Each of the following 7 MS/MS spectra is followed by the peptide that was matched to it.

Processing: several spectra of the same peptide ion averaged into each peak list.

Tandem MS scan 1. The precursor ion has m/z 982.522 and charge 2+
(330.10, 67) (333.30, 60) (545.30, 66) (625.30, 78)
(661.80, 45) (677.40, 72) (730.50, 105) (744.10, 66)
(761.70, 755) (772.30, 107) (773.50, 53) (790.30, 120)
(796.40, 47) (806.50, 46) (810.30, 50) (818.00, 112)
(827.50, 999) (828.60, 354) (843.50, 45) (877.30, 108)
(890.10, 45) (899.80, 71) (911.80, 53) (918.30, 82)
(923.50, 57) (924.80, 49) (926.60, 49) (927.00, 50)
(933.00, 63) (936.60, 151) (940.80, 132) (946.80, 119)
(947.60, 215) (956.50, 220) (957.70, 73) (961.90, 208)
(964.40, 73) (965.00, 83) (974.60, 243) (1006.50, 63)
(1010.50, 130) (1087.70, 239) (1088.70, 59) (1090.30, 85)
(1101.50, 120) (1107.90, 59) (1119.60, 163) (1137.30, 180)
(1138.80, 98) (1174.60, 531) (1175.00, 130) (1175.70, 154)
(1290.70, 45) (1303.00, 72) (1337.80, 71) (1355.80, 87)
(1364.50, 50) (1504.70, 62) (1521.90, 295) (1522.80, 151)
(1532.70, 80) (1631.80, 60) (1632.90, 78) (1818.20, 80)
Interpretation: VDDLPSYSIFPGQIVSVK
Estimated probability: 0.99
Explained intensity: 59%
Bonds covered: 12 of 17
Marked peaks:
y(3)+ +SVK	333.30
y(5)+ +IV	545.30
y(7)+ +GQ	730.50
y(8)+ +P	827.50
y(9)+ +F	974.60
y(10)+ +I	1087.70
y(11)+ +S	1174.60
y(12)+ +Y	1337.80
y(14)+ +PS	1521.90
y(14)++	761.70
y(15)++ +L	818.00
y(17)++ +DD	933.00
b(3)+ +VDD	330.10
b(7)+	790.30
b(8)+ +S	877.30
b(14)+	1532.70
b(15)+ +V	1631.80
y(9)-H2O+	956.50
b(7)-H2O+	772.30
b(10)-H2O+	1119.60
y(8)+ 13C	828.60
y(10)+ 13C	1088.70
y(14)+ 13C	1522.80

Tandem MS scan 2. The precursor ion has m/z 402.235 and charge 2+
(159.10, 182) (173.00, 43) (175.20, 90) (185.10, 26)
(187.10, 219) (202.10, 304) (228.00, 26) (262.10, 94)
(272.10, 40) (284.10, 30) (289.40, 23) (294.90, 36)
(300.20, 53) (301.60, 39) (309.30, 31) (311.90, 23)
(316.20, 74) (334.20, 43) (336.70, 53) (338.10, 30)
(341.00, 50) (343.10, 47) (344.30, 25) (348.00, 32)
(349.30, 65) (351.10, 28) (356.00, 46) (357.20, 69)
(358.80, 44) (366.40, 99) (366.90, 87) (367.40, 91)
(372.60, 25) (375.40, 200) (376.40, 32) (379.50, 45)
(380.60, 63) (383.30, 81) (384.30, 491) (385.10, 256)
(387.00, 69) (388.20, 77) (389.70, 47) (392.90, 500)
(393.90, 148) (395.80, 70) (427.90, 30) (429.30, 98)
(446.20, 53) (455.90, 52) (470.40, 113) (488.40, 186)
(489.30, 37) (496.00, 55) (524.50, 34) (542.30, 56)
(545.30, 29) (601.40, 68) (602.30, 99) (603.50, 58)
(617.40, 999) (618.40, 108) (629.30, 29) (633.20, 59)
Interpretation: SVELLSR
Estimated probability: 0.99
Explained intensity: 47%
Bonds covered: 5 of 6
Marked peaks:
y(1)+ +R	175.20
y(2)+ +S	262.10
y(3)+ +L	375.40
y(4)+ +L	488.40
y(5)+ +E	617.40
b(2)+ +SV	187.10
b(3)+ +E	316.20
b(4)+ +L	429.30
b(5)+ +L	542.30
y(4)-H2O+	470.40
a(2)+	159.10
precursor-H2O++	392.90
y(3)+ 13C	376.40
y(4)+ 13C	489.30
y(5)+ 13C	618.40

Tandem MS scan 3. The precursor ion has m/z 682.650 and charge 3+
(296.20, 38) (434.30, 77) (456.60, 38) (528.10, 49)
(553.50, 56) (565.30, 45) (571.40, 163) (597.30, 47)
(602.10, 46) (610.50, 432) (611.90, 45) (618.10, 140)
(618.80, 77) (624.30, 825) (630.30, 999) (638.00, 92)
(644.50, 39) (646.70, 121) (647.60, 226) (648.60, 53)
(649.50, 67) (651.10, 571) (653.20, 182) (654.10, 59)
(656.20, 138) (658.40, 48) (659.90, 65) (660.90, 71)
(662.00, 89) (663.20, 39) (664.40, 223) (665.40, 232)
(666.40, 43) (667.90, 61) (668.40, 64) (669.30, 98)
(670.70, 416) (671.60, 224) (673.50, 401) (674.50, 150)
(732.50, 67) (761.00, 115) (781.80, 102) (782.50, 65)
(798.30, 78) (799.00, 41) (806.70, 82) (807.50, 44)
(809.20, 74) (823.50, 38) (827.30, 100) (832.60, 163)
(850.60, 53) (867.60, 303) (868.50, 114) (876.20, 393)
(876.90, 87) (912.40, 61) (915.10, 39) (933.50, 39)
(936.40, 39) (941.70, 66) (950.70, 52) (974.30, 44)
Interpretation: TGHSTVEDFC[+57.0215]NNIHSSIK
Estimated probability: 0.99
Explained intensity: 32%
Bonds covered: 12 of 17
Marked peaks:
y(4)+	434.30
y(5)+ +H	571.40
y(8)+ +NNI	912.40
y(10)++ +FC[+57.0215]	610.50
y(11)++ +D	667.90
y(12)++ +E	732.50
y(13)++ +V	781.80
y(14)++ +T	832.60
y(15)++ +S	876.20
y(16)+++ +H	630.30
b(3)+ +TGH	296.20
b(8)+	827.30
b(9)+ +F	974.30
b(14)++	806.70
b(15)++ +S	850.60
b(6)-H2O+	565.30

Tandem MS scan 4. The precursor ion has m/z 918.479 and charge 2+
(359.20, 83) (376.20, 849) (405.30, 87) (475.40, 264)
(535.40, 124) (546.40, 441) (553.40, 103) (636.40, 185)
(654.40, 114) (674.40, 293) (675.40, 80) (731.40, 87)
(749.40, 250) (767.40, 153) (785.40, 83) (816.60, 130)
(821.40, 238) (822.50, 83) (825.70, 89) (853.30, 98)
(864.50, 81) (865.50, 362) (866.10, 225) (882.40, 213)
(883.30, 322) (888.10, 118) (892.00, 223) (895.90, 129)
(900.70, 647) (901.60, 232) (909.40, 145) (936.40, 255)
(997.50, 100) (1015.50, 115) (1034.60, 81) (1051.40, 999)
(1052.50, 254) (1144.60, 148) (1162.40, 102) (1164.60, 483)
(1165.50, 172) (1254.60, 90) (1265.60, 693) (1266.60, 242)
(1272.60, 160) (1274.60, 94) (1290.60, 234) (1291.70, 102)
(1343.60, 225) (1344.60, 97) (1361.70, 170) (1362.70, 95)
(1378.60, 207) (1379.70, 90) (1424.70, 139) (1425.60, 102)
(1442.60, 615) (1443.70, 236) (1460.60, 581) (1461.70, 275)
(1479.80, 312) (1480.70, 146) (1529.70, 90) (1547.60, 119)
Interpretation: SVGITLTLDDFQAVSNR
Estimated probability: 0.99
Explained intensity: 72%
Bonds covered: 12 of 16
Marked peaks:
y(3)+ +SNR	376.20
y(4)+ +V	475.40
y(5)+ +A	546.40
y(6)+ +Q	674.40
y(7)+ +F	821.40
y(8)+ +D	936.40
y(9)+ +D	1051.40
y(10)+ +L	1164.60
y(11)+ +T	1265.60
y(12)+ +L	1378.60
y(13)+ +T	1479.80
y(15)++ +GI	825.70
b(8)+	785.40
b(9)+ +D	900.70
b(10)+ +D	1015.50
b(12)+ +FQ	1290.60
b(13)+ +A	1361.70
b(14)+ +V	1460.60
y(3)-NH3+	359.20
b(6)-H2O+	553.40
b(7)-H2O+	654.40
b(8)-H2O+	767.40
b(9)-H2O+	882.40
b(10)-H2O+	997.50
b(11)-H2O+	1144.60
b(12)-H2O+	1272.60
b(13)-H2O+	1343.60
b(15)-H2O+	1529.70
precursor-H2O++	909.40
y(6)+ 13C	675.40
y(7)+ 13C	822.50
b(9)+ 13C	901.60
y(9)+ 13C	1052.50
y(10)+ 13C	1165.50
y(11)+ 13C	1266.60
b(12)+ 13C	1291.70
b(13)-H2O+ 13C	1344.60
b(13)+ 13C	1362.70
y(12)+ 13C	1379.70
b(14)+ 13C	1461.70
y(13)+ 13C	1480.70

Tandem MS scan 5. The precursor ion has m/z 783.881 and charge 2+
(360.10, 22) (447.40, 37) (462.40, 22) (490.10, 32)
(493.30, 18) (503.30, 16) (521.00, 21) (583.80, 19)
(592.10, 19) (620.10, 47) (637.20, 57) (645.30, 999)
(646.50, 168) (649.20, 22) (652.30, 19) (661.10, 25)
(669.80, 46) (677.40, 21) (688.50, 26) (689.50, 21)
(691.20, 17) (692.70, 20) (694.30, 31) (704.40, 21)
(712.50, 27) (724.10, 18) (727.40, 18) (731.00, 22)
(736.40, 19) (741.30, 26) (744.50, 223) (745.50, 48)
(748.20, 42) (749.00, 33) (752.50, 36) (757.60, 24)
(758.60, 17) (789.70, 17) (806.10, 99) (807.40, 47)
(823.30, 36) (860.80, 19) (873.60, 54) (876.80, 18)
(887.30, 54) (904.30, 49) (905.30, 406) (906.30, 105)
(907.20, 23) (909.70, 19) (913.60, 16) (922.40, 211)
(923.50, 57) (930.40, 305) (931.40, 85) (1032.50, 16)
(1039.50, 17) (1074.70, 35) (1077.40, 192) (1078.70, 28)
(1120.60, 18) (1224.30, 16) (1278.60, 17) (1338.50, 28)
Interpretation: VENFFGEVPTSANR
Estimated probability: 0.99
Explained intensity: 75%
Bonds covered: 9 of 13
Marked peaks:
y(3)+ +ANR	360.10
y(4)+ +S	447.40
y(6)+ +PT	645.30
y(7)+ +V	744.50
y(8)+ +E	873.60
y(9)+ +G	930.40
y(10)+ +F	1077.40
y(12)+ +NF	1338.50
y(12)++	669.80
b(4)+	490.10
b(5)+ +F	637.20
b(6)+ +G	694.30
b(7)+ +E	823.30
b(8)+ +V	922.40
b(12)+	1278.60
b(5)-NH3+	620.10
b(6)-NH3+	677.40
b(7)-NH3+	806.10
b(8)-H2O+	904.30
b(8)-NH3+	905.30
y(7)+ 13C	745.50
b(8)-NH3+ 13C	906.30
b(8)+ 13C	923.50
y(9)+ 13C	931.40

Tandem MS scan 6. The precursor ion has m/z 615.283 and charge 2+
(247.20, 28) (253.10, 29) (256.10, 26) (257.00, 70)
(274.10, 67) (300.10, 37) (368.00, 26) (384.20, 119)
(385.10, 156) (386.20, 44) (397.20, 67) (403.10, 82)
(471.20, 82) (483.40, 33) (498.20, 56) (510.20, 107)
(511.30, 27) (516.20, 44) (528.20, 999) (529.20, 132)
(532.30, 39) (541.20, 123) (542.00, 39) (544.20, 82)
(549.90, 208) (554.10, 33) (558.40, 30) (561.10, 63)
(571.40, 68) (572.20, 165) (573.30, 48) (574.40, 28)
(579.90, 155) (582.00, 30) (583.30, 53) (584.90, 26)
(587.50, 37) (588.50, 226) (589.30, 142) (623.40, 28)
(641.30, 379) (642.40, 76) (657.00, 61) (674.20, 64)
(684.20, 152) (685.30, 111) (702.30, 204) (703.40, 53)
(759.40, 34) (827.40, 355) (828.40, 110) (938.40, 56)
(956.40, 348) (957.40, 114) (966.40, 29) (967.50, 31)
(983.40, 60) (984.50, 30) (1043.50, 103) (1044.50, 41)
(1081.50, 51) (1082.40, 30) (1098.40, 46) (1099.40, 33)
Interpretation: WSEWIGSHDL
Estimated probability: 0.99
Explained intensity: 70%
Bonds covered: 9 of 9
Marked peaks:
y(2)+ +DL	247.20
y(3)+ +H	384.20
y(4)+ +S	471.20
y(5)+ +G	528.20
y(6)+ +I	641.30
y(7)+ +W	827.40
y(8)+ +E	956.40
y(9)+ +S	1043.50
b(2)+ +WS	274.10
b(3)+ +E	403.10
b(5)+ +WI	702.30
b(6)+ +G	759.40
b(8)+ +SH	983.40
b(9)+ +D	1098.40
b(9)++	549.90
y(5)-H2O+	510.20
y(8)-H2O+	938.40
b(2)-H2O+	256.10
b(3)-H2O+	385.10
b(4)-NH3+	572.20
b(5)-H2O+	684.20
b(3)-H2O+ 13C	386.20
y(5)-H2O+ 13C	511.30
y(5)+ 13C	529.20
b(4)-NH3+ 13C	573.30
y(6)+ 13C	642.40
b(5)+ 13C	703.40
y(7)+ 13C	828.40
y(8)+ 13C	957.40
b(8)+ 13C	984.50
y(9)+ 13C	1044.50
b(9)+ 13C	1099.40

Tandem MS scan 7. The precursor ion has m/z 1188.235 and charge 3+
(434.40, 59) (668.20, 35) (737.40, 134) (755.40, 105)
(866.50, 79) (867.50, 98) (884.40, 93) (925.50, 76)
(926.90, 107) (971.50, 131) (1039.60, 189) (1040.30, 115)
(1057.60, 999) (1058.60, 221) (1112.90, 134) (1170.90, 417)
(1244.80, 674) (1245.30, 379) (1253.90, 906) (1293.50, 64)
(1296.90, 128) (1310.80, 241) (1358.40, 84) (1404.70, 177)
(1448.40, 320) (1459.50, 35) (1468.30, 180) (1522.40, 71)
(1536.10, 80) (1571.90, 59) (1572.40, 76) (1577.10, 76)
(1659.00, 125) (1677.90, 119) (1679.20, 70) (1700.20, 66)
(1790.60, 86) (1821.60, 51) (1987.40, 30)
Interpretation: TAVGGENPM[+15.9949]ALPGNFVNSITSLYEISESFSGETK
Estimated probability: 0.90
Explained intensity: 64%
Bonds covered: 8 of 33
Marked peaks:
y(4)+	434.40
y(6)+ +FS	668.20
y(7)+ +S	755.40
y(8)+ +E	884.40
y(9)+ +S	971.50
y(15)+	1677.90
y(23)++	1253.90
b(11)+	1057.60
b(16)+	1571.90
b(25)++	1296.90
b(27)++ +SE	1404.70
b(28)++ +S	1448.40
y(7)-H2O+	737.40
y(8)-H2O+	866.50
y(8)-NH3+	867.50
y(23)-H2O++	1244.80
b(11)-H2O+	1039.60
b(11)+ 13C	1058.60

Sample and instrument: Sample: Schizosaccharomyces pombe. The peptide ions were fragmented by CID. The fragment scans are low resolution (about ±0.5 m/z).